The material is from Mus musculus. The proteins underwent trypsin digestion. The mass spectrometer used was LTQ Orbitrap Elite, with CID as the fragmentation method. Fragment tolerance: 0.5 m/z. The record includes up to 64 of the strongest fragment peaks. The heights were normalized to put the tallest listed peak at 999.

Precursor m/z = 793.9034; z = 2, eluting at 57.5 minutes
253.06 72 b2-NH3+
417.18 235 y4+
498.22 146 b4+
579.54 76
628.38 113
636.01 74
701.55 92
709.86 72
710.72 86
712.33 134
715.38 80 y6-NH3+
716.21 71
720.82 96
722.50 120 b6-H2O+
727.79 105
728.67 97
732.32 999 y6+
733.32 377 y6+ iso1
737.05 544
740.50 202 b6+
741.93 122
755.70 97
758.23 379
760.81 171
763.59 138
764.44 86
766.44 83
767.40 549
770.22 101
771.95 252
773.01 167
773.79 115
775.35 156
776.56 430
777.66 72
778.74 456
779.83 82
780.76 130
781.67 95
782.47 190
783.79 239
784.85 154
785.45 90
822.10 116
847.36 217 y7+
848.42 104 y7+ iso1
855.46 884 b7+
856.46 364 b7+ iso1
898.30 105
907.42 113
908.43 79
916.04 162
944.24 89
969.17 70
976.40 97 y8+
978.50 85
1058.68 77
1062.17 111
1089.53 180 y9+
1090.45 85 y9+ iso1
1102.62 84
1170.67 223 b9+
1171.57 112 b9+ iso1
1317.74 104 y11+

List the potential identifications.
1. LRVELEDWEGNAR	99%